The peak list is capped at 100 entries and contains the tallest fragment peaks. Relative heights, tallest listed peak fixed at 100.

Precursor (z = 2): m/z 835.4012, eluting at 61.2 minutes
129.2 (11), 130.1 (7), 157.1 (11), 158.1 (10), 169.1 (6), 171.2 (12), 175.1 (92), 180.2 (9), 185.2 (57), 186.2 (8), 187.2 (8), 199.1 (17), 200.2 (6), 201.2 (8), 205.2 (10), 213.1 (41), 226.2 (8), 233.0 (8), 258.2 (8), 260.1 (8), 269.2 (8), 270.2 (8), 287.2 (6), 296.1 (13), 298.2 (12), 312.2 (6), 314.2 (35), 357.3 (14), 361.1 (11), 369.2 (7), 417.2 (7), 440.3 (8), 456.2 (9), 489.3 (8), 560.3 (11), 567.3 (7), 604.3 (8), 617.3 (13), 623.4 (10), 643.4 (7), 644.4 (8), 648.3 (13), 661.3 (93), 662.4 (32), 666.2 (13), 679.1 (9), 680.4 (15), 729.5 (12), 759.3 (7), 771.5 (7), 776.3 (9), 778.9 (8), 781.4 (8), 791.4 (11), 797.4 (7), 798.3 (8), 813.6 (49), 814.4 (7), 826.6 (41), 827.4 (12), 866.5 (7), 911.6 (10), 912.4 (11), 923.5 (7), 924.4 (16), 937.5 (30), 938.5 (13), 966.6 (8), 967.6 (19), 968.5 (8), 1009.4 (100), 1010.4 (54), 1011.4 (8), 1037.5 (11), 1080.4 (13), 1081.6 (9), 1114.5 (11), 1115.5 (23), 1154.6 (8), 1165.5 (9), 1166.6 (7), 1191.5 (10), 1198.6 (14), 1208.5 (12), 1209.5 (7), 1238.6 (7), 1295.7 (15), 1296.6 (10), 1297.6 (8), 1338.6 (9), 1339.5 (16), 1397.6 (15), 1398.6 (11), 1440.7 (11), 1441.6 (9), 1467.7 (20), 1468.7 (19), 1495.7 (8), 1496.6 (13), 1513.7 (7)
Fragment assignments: 175.1 y1; 489.3 y4; 560.3 y5; 661.3 y6; 798.3 y7; 679.1 y11^2+; 729.5 y12^2+; 778.9 y13^2+; 213.1 b2; 314.2 b3; 1009.4 b8; 1238.6 b11; 1495.7 b13; 157.1 y1-18; 287.2 y2-17; 643.4 y6-18; 644.4 y6-17; 1080.4 y9-17; 1208.5 y10-17; 604.3 y10-18^2+; 1339.5 y11-17; 1440.7 y12-17; 296.1 b3-18; 185.2 a2; 417.2 a4; 1467.7 a13; 1338.6 a12 or y11-18; 826.6 p-18^2+; 662.4 y6 M+1; 1010.4 b8 M+1; 1209.5 y10-17 M+1; 1441.6 y12-17 M+1
Best match: LVTMQIWDTAGQER and a sodium ion in place of a proton (+21.982 Da), position not fixed by the fragments, probability 0.90
Organism: Homo sapiens; Precursor neutral mass: 1668.788 Da

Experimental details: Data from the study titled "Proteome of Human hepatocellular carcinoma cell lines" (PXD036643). Source species: Homo sapiens. Cells lysed in T-PER with sonication, FASP trypsin digestion, high-pH reversed-phase tip fractionation into six fractions; nanoLC C18 80-min gradient on Orbitrap Fusion Lumos, DDA with HCD and ion-trap MS2. Recorded for this sample: run type: fraction series; strain: HCCLM3; material: cultured cells; health: hepatocellular carcinoma; medium: DMEM with 10% fetal bovine serum; extract: whole-cell lysate tryptic peptides, high-pH reversed-phase fractionated; fraction: 5. The digesting enzyme was trypsin. Fragmentation used: HCD. The fragment scans are low resolution (about ±0.5 m/z).